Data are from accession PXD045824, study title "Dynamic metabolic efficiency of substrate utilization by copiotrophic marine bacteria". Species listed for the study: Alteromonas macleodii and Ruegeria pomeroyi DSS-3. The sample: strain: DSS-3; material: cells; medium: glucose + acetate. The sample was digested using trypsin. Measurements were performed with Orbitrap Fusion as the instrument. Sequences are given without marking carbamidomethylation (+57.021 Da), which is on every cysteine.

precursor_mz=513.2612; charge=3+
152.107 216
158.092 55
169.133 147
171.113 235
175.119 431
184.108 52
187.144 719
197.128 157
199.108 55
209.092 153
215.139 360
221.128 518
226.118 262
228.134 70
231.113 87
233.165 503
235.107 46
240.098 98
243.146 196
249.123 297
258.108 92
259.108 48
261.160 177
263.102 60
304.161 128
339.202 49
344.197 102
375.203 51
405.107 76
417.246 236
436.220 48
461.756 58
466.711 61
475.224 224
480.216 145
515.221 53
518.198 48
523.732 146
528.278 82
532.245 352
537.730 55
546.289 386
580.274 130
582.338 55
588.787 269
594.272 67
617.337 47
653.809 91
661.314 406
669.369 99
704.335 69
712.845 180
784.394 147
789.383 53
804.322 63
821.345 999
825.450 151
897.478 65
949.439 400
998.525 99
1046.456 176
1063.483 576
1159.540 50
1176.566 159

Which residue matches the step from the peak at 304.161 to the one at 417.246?
With a residue mass of 113.084, leucine or isoleucine (L/I) matches the gap of 113.085.

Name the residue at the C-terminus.
R, that is, arginine.

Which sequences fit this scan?
LTFLNKCDELER
Estimated probability: 0.99

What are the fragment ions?
y6 at 821.345; a2 at 187.144; y8 at 1063.483; TF-CO internal at 221.128; FL-CO internal at 233.165; y1 at 175.119; y5 at 661.314; y7 at 949.439; y4 at 546.289; b2 at 215.139; y8²⁺ at 532.245; TF internal at 249.123; y9²⁺ at 588.787; y3 at 417.246; y7²⁺ at 475.224; NK internal at 243.146; y11²⁺ at 712.845; FL internal at 261.160; y8-NH3 at 1046.456; y9 at 1176.566; b2-H2O at 197.128; y8-NH3²⁺ at 523.732; y9-NH3²⁺ at 580.274; y2 at 304.161; b3-H2O at 344.197; y10-NH3²⁺ at 653.809; TF-H2O internal at 231.113; y4-H2O at 528.278; CDE internal at 405.107; LN internal at 228.134; y11-NH3²⁺ at 704.335; y6-NH3 at 804.322; y7-NH3²⁺ at 466.711; y1-NH3 at 158.092; FLN internal at 375.203; y9-NH3 at 1159.540

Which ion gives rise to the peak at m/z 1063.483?
m/z 1063.483 is y8: the last 8 residues (NKCDELER), charge 1+.

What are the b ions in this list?
b2.